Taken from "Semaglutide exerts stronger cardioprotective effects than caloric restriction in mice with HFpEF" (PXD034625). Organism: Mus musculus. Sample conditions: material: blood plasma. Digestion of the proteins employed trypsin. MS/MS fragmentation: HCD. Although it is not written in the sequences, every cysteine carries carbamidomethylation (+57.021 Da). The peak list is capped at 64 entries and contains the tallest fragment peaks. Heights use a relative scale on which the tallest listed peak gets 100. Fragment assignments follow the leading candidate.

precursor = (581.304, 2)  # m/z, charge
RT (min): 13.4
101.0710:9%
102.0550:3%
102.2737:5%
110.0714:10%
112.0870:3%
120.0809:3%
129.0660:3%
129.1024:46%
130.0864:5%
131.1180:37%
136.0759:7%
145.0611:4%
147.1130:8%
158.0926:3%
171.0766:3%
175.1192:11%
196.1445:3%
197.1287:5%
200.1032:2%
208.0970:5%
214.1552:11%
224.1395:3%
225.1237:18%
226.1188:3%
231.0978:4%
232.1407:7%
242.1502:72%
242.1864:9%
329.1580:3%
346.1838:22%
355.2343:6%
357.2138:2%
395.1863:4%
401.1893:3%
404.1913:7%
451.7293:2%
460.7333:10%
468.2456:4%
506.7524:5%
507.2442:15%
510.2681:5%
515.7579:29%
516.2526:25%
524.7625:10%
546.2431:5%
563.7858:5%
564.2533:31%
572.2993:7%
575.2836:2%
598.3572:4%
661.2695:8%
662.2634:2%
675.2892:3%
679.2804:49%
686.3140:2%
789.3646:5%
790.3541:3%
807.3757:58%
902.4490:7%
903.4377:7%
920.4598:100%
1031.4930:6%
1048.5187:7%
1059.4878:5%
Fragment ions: 101.0710 [Q immonium], 112.0870 [R-NH3 immonium], 158.0926 [y1-NH3], 175.1192 [y1], 214.1552 [a2], 224.1395 [b2-H2O], 225.1237 [b2-NH3], 232.1407 [y2], 242.1502 [b2], 242.1864 [internal LK], 329.1580 [y3-NH3], 346.1838 [y3], 355.2343 [b3], 357.2138 [internal LKD], 395.1863 [y6-H2O^2], 404.1913 [y6^2], 451.7293 [y7-H2O^2], 460.7333 [y7^2], 515.7579 [y8-H2O^2], 516.2526 [y8-NH3^2], 524.7625 [y8^2], 546.2431 [y4-H2O], 564.2533 [y4], 572.2993 [prec-H2O^2], 575.2836 [internal LKDW(+31.99)], 598.3572 [b5], 661.2695 [y5-H2O], 679.2804 [y5], 789.3646 [y6-H2O], 790.3541 [y6-NH3], 807.3757 [y6], 902.4490 [y7-H2O], 903.4377 [y7-NH3], 920.4598 [y7], 1031.4930 [y8-NH3], 1048.5187 [y8]
Candidate sequences:
  IQLKDW(+31.99)NGR | strong, 90%
Formula: C50H80N16O16
Matched intensity: 73%
Bond coverage: 8 of 8
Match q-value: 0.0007
Source protein: Fibrinogen gamma chain (Fgg, Q8VCM7)
Residues: 273-281
Organism: Mus musculus
Stretches of unproven order: none